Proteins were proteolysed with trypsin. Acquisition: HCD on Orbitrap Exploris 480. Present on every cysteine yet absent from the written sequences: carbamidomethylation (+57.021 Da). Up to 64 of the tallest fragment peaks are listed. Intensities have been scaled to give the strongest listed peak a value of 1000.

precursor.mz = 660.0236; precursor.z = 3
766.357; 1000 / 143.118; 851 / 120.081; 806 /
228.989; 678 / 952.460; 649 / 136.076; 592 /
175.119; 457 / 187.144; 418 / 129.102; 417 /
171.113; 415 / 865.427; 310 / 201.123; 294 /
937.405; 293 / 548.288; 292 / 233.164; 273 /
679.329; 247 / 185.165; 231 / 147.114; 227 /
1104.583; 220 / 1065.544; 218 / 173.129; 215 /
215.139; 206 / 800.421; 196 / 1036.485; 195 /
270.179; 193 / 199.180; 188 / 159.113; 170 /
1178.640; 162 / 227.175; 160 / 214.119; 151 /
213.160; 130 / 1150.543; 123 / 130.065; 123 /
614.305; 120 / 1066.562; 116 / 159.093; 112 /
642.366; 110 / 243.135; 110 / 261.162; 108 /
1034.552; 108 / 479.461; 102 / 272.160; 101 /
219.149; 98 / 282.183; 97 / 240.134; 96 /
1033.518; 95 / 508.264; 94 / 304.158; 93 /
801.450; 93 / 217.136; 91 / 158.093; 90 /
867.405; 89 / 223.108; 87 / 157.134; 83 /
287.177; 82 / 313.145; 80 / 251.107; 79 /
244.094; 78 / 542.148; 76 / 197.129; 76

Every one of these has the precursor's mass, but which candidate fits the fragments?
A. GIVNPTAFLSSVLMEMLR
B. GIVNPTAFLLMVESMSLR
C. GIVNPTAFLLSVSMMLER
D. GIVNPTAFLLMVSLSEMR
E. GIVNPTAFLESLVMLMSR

Chosen: C (GIVNPTAFLLSVSMMLER). Series b and y, matched ions: 8 for A, 7 for B, 12 for C, 7 for D and 6 for E.

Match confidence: 99%
Labelled peaks: y1 (175.119); y2 (304.158); y4 (548.288); y5 (679.329); y6 (766.357); y7 (865.427); y8 (952.460); y9 (1065.544); y10 (1178.640); b2 (171.113); b3 (270.179); b8 (800.421); y1-NH3 (158.093); a2 (143.118); internal LS-CO (173.129); internal IV-CO (185.165); internal LL-CO (199.180); internal LS (201.123); internal IV (213.160); internal VN (214.119); internal LE-CO (215.139); internal LL (227.175); internal FL-CO (233.164); internal LE (243.135); internal FL (261.162); imm. F (120.081)